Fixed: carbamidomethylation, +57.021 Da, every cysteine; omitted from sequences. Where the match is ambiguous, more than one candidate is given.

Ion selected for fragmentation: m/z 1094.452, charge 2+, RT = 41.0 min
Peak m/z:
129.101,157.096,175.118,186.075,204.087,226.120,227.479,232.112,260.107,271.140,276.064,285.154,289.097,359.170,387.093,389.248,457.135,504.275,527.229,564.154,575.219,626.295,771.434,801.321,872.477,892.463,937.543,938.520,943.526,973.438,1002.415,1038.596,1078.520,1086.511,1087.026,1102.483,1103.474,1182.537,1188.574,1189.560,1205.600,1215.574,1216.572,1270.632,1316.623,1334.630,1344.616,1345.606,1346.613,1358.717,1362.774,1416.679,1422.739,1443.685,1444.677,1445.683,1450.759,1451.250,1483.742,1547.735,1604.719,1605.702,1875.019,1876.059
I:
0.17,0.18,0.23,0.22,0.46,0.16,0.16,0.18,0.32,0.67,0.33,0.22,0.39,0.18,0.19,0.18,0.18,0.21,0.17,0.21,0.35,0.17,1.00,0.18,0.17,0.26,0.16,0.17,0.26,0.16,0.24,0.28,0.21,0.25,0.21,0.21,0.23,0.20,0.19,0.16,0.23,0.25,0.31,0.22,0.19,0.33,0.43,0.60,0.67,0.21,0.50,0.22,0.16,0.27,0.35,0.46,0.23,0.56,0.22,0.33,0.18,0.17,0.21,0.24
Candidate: RCEEPESLTLEVCQCDY (prob. 85%) or other (prob. 15%)
Modified residues: only the fixed ones
Chemical formula: C88H138N24O35S3
Calculated mass: 2186.8919 Da
Share of listed intensity explained: 18%
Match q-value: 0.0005
Residues the ladder does not order: R1-E4, P5-E6, S7-T9, C13-Q14, C15-Y17
Ions assigned: y3 457.14, b4 575.22, b6 801.32, b9 1102.48, b10 1215.57, b10 13C 1216.57, a11 1316.62, b11 1344.62, b12 1443.69, b12 13C 1444.68, b12 13C2 1445.68

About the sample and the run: This sample is of Bos taurus origin. Recorded for this sample: strain: Holstein; material: rumen epithelium. Protease for the digest: trypsin. Peptides were fragmented with HCD and the spectra were recorded on Q Exactive HF.